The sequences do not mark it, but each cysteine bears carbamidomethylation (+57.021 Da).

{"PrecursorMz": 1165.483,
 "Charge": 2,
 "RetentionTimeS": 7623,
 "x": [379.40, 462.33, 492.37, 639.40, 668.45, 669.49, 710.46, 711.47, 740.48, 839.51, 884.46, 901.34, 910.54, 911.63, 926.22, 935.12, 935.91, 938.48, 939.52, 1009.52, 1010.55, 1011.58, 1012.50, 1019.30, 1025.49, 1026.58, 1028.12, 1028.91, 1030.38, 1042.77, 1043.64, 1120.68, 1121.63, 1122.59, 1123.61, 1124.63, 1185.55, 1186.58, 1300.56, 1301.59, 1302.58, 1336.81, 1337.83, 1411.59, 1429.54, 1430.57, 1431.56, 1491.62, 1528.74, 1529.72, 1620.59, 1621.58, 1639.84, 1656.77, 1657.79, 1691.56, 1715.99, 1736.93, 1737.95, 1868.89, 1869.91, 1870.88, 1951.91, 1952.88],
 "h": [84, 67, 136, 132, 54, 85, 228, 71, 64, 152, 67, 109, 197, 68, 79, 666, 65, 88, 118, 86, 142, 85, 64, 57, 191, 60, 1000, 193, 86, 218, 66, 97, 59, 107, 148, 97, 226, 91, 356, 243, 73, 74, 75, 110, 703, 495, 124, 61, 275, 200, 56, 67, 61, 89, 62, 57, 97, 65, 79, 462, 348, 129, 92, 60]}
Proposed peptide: CDWPDQVEDCDAEAFLGFR (prob. 99%)
Molecular formula: C100H140N26O35S2 | Calculated mass: 2328.9416 Da | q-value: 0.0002 | Taxon: Drosophila melanogaster
Interpreted peaks:
y(3) 379.40
b(3) 462.33
y(4) 492.37
y(5) 639.40
y(6) 710.46
y(6) isotope 711.47
y(7) 839.51
b(7)-NH3 884.46
b(7) 901.34
y(8) 910.54
y(8) isotope 911.63
y(16)++ 935.12
y(9) 1025.49
y(9) isotope 1026.58
y(17)++ 1028.12
b(8) 1030.38
y(10) 1185.55
y(10) isotope 1186.58
y(11) 1300.56
y(11) isotope 1301.59
y(12)-H2O 1411.59
y(12) 1429.54
y(12) isotope 1430.57
b(12) 1491.62
y(13) 1528.74
y(13) isotope 1529.72
b(13) 1620.59
b(13) isotope 1621.58
y(14)-NH3 1639.84
y(14) 1656.77
y(14) isotope 1657.79
b(14) 1691.56
y(16) 1868.89
y(16) isotope 1869.91
b(16) 1951.91
b(16) isotope 1952.88

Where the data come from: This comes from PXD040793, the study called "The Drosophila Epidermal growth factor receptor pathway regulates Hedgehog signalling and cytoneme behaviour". Source organism: Drosophila melanogaster. The proteins had been digested by trypsin. Acquisition details: instrument LTQ Orbitrap Velos, fragmentation CID. Fragment masses are of low resolution, good to about 0.5 m/z.